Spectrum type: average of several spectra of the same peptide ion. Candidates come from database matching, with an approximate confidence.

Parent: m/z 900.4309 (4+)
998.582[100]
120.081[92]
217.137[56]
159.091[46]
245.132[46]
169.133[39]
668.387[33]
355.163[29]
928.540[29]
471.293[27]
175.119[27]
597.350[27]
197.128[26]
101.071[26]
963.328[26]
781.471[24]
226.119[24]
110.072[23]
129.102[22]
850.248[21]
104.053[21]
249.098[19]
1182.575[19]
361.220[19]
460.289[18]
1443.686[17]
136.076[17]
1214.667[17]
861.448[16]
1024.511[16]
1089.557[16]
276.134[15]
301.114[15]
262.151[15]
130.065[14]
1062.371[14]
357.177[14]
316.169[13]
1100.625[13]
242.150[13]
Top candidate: AGLDAMVAHIEN[Deamidated]GAAFQWAN[Deamidated]DAQDTAFLAHVVSR (90%)
PTMs: deamidation on N12 and deamidation on N20
Monoisotopic mass: 3597.6947 Da
Share of listed intensity explained: 43%
Bonds covered: 11 of 33
Peak labels:
998.582[100] [n/a]
120.081[92] [F immonium]
217.137[56] [n/a]
159.091[46] [W immonium]
245.132[46] [n/a]
169.133[39] [n/a]
668.387[33] [y6]
355.163[29] [n/a]
928.540[29] [y8]
471.293[27] [n/a]
175.119[27] [y1]
597.350[27] [y5]
197.128[26] [n/a]
101.071[26] [a2]
963.328[26] [n/a]
781.471[24] [y7]
226.119[24] [n/a]
110.072[23] [H immonium]
129.102[22] [n/a]
850.248[21] [n/a]
104.053[21] [M immonium]
249.098[19] [n/a]
1182.575[19] [n/a]
361.220[19] [y3]
460.289[18] [y4]
1443.686[17] [n/a]
136.076[17] [n/a]
1214.667[17] [n/a]
861.448[16] [n/a]
1024.511[16] [n/a]
1089.557[16] [n/a]
276.134[15] [int. FQ]
301.114[15] [n/a]
262.151[15] [y2]
130.065[14] [n/a]
1062.371[14] [n/a]
357.177[14] [b4]
316.169[13] [n/a]
1100.625[13] [y10]
242.150[13] [b3]

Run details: Organism(s): Escherichia coli. Ion dissociation was performed by HCD.